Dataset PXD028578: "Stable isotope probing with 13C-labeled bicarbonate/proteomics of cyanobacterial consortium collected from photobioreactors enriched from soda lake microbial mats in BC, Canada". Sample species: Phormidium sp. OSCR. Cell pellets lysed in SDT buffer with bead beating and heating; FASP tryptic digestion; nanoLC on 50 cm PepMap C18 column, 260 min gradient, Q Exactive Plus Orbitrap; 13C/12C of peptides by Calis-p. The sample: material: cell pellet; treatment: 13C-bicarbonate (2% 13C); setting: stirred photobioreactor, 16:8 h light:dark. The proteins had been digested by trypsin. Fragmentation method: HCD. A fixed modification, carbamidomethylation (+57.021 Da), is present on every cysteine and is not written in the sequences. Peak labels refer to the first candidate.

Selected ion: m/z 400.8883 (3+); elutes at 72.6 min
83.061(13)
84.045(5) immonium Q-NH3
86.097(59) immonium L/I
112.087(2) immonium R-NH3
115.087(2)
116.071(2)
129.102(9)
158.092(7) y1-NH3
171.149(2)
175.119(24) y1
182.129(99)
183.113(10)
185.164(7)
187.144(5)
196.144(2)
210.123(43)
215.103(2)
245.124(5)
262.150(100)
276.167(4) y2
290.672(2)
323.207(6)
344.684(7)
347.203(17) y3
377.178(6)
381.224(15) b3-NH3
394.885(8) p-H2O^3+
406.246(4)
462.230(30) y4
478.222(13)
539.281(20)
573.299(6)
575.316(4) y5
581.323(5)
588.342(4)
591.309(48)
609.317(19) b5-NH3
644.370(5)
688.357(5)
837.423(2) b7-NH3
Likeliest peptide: QLRPMIDATR [0.99]
Elemental formula: C50H89N17O15S | Share of listed intensity explained: 31% | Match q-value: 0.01 | Order not fixed by the main ion series: Q1-M5